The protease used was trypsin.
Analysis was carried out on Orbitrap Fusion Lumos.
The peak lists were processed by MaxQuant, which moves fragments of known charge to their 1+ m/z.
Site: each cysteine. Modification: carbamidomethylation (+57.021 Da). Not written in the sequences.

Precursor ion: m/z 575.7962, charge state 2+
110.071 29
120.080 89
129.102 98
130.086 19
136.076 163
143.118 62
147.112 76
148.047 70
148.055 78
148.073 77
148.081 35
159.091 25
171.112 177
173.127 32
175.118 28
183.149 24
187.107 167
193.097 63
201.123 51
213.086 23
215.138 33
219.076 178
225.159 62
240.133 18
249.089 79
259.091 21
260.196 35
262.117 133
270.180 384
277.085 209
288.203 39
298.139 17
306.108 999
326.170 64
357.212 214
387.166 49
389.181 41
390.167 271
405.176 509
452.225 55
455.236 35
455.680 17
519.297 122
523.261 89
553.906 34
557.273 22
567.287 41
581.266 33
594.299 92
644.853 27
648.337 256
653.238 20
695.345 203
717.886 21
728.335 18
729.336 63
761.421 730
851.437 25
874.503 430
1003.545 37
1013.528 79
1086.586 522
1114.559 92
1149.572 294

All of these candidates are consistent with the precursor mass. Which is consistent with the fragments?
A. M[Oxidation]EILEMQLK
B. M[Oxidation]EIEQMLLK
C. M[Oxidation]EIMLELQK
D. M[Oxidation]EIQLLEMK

Answer: A, M[Oxidation]EILEMQLK.

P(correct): 99%
Annotation: 147.112 is y1+ +K, 260.196 is y2+ +L, 519.297 is y4+ +MQ, 648.337 is y5+ +E, 761.421 is y6+ +L, 874.503 is y7+ +I, 1003.545 is y8+ +E, 277.085 is b2+ +M[Oxidation]E, 390.167 is b3+ +I, 129.102 is y1-H2O+, 130.086 is y1-NH3+, 213.086 is b2-CH4SO+, 326.170 is b3-CH4SO+, 249.089 is a2+